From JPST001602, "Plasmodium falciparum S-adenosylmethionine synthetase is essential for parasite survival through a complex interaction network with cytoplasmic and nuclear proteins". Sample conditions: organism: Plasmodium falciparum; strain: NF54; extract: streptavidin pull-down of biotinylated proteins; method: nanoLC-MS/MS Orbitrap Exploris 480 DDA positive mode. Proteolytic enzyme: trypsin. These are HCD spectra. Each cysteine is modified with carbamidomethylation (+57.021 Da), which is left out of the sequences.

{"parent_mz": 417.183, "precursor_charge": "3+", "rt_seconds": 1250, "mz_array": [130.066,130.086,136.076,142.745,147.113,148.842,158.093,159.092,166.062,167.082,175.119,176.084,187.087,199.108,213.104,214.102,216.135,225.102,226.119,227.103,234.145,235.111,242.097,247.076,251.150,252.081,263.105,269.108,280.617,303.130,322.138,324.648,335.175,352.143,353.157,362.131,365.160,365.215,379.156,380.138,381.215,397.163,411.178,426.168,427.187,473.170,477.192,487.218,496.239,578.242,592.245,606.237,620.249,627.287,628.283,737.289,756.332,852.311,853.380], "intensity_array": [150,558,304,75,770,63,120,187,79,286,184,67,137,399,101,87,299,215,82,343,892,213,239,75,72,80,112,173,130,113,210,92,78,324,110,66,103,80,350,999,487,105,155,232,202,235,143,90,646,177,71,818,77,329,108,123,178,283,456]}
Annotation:
147.113,y1 +K
234.145,y2 +S
381.215,y3 +F
496.239,y4 +D
627.287,y5 +M
756.332,y6 +E
853.380,y7 +P
427.187,y7(2+)
397.163,b3 +QMH
130.086,y1-NH3
216.135,y2-H2O
242.097,b2-H2O
379.156,b3-H2O
380.138,b3-NH3
477.192,b4-NH3
606.237,b5-NH3
303.130,b5-H2O(2+)
737.289,b6-NH3
852.311,b7-NH3
426.168,b7-H2O(2+)
411.178,precursor-H2O(3+)
199.108,PE-CO internal
227.103,PE internal
247.076,MD internal
263.105,DF internal
269.108,MH internal
473.170,PEMD internal
Suggested sequence: QMHPEMDFSK
Assignment confidence: high
Alternative assignments: none in contention
Elemental formula: C53H80N14O17S2; Theoretical neutral mass: 1248.5267 Da; Matched intensity: 70%; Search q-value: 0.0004